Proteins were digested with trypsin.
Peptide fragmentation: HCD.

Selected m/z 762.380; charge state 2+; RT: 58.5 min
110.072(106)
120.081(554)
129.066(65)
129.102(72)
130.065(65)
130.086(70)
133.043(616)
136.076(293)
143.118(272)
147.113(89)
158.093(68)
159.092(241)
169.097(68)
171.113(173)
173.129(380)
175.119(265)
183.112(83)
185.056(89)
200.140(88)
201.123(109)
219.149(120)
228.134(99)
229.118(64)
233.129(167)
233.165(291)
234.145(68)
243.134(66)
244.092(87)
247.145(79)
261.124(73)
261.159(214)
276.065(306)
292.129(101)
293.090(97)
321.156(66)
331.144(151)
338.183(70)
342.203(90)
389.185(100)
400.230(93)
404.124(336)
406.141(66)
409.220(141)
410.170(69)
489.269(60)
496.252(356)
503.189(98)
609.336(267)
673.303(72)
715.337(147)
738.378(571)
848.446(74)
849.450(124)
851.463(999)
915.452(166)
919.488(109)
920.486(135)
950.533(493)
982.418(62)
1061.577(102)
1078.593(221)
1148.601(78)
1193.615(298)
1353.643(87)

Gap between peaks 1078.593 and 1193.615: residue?
Delta = 115.022; match: aspartate (D) (residue mass 115.027).

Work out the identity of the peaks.
y1 175.119 | y2 338.183 | y3 409.220 | y4 496.252 | y5 609.336 | y6 738.378 | y7 851.463 | y8 950.533 | y9 1078.593 | y10 1193.615 | y11 1353.643 | b2 171.113 | b3 331.144 | b6 673.303 | y1-NH3 158.093 | y2-NH3 321.156 | a2 143.118 | int LS-CO 173.129 | int LS-H2O 183.112 | int QV-CO 200.140 | int LS 201.123 | int QV 228.134 | int IE 243.134 | int DQ 244.092 | int C[+57.0215]D 276.065 | int VIE 342.203 | int C[+57.0215]DQ 404.124 | int C[+57.0215]DQV 503.189 | immonium C(cam) 133.043 | immonium Y 136.076

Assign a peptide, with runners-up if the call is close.
  GLC[+57.0215]DQVIELSAYR (99%)